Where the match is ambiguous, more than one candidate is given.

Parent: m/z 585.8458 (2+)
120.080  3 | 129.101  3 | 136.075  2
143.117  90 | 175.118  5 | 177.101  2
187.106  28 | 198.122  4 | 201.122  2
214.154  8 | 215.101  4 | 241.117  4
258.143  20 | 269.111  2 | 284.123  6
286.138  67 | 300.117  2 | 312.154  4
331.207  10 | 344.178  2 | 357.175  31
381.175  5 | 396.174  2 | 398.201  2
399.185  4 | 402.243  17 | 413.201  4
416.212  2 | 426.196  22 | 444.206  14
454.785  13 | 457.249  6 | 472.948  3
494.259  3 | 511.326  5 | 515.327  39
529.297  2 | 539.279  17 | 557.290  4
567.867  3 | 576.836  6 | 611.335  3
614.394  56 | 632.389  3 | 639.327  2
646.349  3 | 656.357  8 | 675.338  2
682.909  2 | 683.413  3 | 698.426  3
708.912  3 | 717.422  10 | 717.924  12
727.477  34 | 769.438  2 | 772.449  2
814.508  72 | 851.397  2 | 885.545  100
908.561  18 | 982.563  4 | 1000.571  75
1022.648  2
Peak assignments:
  175.118 y1 +R
  331.207 y3 +GV
  402.243 y4 +A
  515.327 y5 +I
  614.394 y6 +V
  727.477 y7 +L
  814.508 y8 +S
  885.545 y9 +A
  1000.571 y10 +D
  286.138 b2 +[Carbamidomethyl]-LD
  357.175 b3 +A
  444.206 b4 +S
  557.290 b5 +L
  656.357 b6 +V
  769.438 b7 +I
  982.563 y10-18
  426.196 b4-18
  539.279 b5-18
  143.117 a1
  258.143 a2
  416.212 a4
  529.297 a5
  576.836 precursor-18^2
  201.122 int SL
Call: [Carbamidomethyl]-LDASLVIAGVR [moderate, 70%]
Observed mass: 1169.677 Da

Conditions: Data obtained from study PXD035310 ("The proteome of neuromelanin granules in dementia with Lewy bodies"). Organism: Homo sapiens. The peptides come from proteins digested with trypsin. Fragment spectra were generated by HCD and measured on Orbitrap Fusion Lumos.